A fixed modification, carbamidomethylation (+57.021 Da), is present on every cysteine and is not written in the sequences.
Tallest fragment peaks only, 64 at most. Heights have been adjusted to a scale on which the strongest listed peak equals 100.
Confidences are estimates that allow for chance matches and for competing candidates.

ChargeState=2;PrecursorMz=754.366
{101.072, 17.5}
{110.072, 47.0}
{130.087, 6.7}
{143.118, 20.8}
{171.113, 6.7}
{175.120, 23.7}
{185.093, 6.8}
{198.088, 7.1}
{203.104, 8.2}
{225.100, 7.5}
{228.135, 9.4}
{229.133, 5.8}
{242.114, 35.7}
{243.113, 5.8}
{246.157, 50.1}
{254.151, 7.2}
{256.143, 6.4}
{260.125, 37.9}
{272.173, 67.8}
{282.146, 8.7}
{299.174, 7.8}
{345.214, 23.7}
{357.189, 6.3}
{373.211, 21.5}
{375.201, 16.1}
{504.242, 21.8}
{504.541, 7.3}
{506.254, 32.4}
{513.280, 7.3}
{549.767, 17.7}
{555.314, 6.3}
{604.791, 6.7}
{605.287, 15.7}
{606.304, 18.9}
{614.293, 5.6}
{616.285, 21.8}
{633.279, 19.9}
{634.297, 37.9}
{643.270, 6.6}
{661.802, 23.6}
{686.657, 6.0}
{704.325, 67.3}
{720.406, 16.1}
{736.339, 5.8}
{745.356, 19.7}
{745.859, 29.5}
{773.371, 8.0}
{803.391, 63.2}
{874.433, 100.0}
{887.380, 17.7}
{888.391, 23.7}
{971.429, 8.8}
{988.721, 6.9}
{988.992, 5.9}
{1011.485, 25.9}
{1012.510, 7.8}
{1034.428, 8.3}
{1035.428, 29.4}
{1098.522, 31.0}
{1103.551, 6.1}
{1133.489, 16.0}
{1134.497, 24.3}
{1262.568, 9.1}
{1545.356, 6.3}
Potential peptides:
1. [Gln->pyro-Glu]-QAVQSHAVAEEEAR (secure)
Chemical formula: C62H98N20O24; Monoisotopic mass: 1506.7063 Da; Matched intensity: 62%; Organism: Homo sapiens; Precursor neutral mass: 1506.717 Da; Order not shown by the fragments: Q1-V3
Peak labels:
101.072  immonium Q
110.072  immonium H
143.118  AV-CO internal
171.113  AV internal
175.120  y(1)
225.100  SH internal
228.135  VQ internal
229.133  y(2)-NH3
246.157  y(2)
254.151  a(3)
282.146  b(3)
299.174  AVQ internal
357.189  y(3)-H2O
375.201  y(3)
504.242  y(4)
506.254  y(9)++
549.767  y(10)++
604.791  y(11)-H2O++
605.287  y(11)-NH3++
606.304  a(6)
616.285  b(6)-H2O
633.279  y(5)
634.297  b(6)
704.325  y(6)
745.356  precursor-H2O++
745.859  precursor-NH3++
803.391  y(7)
874.433  y(8)
1011.485  y(9)
1098.522  y(10)
1262.568  b(12)

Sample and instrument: Organism: Homo sapiens. Experimental condition: method: Q Exactive, LC-MS/MS. Precursor fragmentation: HCD.